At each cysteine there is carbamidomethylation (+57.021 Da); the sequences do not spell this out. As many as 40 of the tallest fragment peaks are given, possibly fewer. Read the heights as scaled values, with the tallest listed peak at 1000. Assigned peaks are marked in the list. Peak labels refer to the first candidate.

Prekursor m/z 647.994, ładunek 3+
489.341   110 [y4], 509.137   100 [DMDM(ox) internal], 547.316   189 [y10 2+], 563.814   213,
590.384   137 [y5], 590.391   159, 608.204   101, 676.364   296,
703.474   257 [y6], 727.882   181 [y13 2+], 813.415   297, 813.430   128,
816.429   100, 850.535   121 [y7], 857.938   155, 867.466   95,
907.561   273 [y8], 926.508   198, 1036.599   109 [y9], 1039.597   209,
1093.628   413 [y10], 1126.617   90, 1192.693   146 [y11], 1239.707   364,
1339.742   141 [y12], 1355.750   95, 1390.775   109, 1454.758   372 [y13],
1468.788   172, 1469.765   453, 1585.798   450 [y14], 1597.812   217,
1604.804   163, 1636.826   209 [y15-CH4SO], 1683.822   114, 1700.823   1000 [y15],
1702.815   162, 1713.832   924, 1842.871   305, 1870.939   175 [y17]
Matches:
1. AGIDMDM(ox)VGEGFLTTLKK - 0.95
PTMs: oxidation on M7
Chemical formula: C84H140N20O28S2
Explained intensity: 46%
Bond coverage: 13 of 17
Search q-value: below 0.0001
From protein: Periplasmic beta-glucosidase (bglX, A0A3M7L6Z4)
Protein positions: 320-337
Neutral mass: 1940.960 Da
Residues whose order the peaks leave open: G2-I3, T15-K18

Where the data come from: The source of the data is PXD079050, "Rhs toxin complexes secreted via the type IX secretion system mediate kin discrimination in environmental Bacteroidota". The biological material was derived from Chryseobacterium nematophagum. Sample details: material: culture supernatant (secreted proteins); time: overnight culture; extract: TCA precipitation. Proteins were digested with trypsin. For these measurements the instrument was timsTOF HT.